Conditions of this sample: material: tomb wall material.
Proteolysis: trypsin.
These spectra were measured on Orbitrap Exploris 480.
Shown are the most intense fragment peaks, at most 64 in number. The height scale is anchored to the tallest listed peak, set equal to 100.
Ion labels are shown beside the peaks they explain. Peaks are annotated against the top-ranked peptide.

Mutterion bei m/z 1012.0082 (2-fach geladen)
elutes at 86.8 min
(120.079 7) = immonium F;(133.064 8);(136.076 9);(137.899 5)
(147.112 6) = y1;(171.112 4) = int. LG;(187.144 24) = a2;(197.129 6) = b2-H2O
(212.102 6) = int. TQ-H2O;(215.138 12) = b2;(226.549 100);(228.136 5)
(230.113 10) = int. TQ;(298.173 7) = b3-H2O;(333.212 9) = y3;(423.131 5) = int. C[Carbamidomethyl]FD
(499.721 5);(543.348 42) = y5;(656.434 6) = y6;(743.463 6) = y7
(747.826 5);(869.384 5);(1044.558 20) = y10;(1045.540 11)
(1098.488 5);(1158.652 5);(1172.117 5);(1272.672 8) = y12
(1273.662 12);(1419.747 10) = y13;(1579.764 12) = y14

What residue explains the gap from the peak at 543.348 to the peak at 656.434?
The observed gap, 113.086, agrees with the residue mass of leucine or isoleucine (L/I), 113.084.

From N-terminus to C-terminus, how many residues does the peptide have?
Residues: 18.

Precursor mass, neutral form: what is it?
2022.002 Da, found by subtracting 1.00728 from the m/z and multiplying the difference by 2.

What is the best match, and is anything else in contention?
{"TLTQC[Carbamidomethyl]FDLGEDSLPLSVK": "firm, 99%"}

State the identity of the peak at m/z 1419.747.
m/z 1419.747 = y13; the last 13 residues (FDLGEDSLPLSVK), charge 1+.